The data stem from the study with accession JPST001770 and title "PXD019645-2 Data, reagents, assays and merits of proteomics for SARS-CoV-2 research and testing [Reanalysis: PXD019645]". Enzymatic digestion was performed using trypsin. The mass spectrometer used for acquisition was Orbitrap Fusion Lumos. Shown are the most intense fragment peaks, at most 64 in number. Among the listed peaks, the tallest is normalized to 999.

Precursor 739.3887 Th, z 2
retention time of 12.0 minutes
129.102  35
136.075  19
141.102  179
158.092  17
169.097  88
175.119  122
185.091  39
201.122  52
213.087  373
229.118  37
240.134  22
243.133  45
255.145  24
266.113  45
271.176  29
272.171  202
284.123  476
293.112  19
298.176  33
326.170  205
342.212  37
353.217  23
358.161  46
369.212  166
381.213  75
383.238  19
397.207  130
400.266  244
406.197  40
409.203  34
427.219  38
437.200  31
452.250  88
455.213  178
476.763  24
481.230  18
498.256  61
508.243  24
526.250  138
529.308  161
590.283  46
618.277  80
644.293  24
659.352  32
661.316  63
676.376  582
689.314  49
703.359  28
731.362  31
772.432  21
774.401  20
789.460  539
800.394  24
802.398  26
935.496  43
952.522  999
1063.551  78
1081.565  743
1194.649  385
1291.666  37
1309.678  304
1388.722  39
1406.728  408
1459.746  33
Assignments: y1 175.119; y2 272.171; y3 400.266; y4 529.308; y5 676.376; y6 789.460; y7 952.522; y7^2+ 476.763; y8 1081.565; y9 1194.649; y10 1309.678; y11 1406.728; b2 169.097; b3 284.123; b4 397.207; b5 526.250; b6 689.314; b7 802.398; y1-NH3 158.092; y2-NH3 255.145; y3-NH3 383.238; y5-NH3 659.352; y6-NH3 772.432; y7-NH3 935.496; y8-H2O 1063.551; y10-H2O 1291.666; y11-H2O 1388.722; b3-H2O 266.113; b5-H2O 508.243; a2 141.102; a4 369.212; a5 498.256; a6 661.316; a7 774.401; internal PD-CO 185.091; internal DL-CO 201.122; internal PD 213.087; internal DL 229.118; internal LE 243.133; internal EY 293.112; internal PDL 326.170; internal DLE 358.161; internal LEY 406.197; internal PDLE 455.213; internal PDLEY 618.277; internal PDLEYL 731.362; imm Y 136.075
Likeliest peptide: APDLEYLFEKPR
How sure: secure, 99%
Next best: none close
Molecular formula: C69H104N16O20; Error: +1.1 ppm; Share of listed intensity explained: 93%; Bond coverage: 11 of 11; Precursor neutral mass: 1476.763 Da